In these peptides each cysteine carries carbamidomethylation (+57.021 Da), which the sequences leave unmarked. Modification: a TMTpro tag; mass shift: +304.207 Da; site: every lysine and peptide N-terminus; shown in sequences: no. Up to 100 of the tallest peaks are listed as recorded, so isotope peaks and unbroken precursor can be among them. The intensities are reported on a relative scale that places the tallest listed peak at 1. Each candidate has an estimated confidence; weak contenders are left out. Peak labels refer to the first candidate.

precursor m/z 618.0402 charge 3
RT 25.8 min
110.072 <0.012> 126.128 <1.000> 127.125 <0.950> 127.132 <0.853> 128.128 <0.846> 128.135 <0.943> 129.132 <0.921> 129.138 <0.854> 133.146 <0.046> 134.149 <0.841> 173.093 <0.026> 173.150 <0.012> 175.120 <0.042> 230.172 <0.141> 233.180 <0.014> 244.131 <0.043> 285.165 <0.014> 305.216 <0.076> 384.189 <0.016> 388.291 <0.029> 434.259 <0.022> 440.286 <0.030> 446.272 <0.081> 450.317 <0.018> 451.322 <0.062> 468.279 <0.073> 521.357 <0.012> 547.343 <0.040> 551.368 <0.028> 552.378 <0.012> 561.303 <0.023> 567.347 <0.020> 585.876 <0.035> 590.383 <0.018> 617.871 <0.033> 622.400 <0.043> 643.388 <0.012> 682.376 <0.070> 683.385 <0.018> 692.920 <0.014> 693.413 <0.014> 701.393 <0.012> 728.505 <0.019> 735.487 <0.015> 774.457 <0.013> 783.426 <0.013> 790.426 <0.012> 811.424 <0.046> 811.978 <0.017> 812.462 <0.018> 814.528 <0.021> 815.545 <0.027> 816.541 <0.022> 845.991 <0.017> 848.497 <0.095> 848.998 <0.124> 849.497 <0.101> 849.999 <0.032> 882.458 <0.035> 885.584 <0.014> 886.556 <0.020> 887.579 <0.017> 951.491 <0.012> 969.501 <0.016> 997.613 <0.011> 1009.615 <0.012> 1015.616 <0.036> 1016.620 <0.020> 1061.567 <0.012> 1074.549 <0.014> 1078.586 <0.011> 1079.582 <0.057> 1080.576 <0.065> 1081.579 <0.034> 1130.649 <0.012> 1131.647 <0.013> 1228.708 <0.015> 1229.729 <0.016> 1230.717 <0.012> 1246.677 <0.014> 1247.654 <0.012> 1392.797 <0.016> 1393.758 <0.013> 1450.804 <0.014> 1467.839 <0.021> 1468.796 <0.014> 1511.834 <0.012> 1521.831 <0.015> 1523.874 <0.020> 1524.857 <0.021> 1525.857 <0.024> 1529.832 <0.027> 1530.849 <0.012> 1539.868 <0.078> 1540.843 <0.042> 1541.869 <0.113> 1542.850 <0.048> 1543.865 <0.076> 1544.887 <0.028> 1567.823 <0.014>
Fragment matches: 126.128 = tag reporter, 127.125 = tag reporter, 127.132 = tag reporter, 128.128 = tag reporter, 128.135 = tag reporter, 129.132 = tag reporter, 129.138 = tag reporter, 133.146 = tag reporter, 134.149 = tag reporter, 305.216 = whole tag, 440.286 = a1, 451.322 = y1, 468.279 = b1, 521.357 = y4^2, 567.347 = b2, 585.876 = y5^2, 643.388 = y6^2, 682.376 = b3, 683.385 = b3+i, 692.920 = y7^2, 701.393 = b7^2, 783.426 = a4, 811.424 = b4, 882.458 = b5, 951.491 = b6-H2O, 969.501 = b6
Sequence: YVDEASKK
How sure: very strong, 99%
Also possible: none found
Modified residues: only the fixed ones
Chemical formula: C65[13C]21H141N13[15N]6O24
Calculated mass: 1851.0923 Da
Explained intensity: 78%
Cleavages seen: 7 of 7
Source protein: Small ribosomal subunit protein uS9 (Rps16, P14131)
Protein positions: 99-106
Taxon: Mus musculus
Stretches of unproven order: none

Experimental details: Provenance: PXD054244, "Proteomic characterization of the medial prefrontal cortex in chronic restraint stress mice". Organism: Mus musculus. Sample details: material: medial prefrontal cortex. The proteins were cleaved with trypsin. For these measurements the instrument was Orbitrap Fusion Lumos.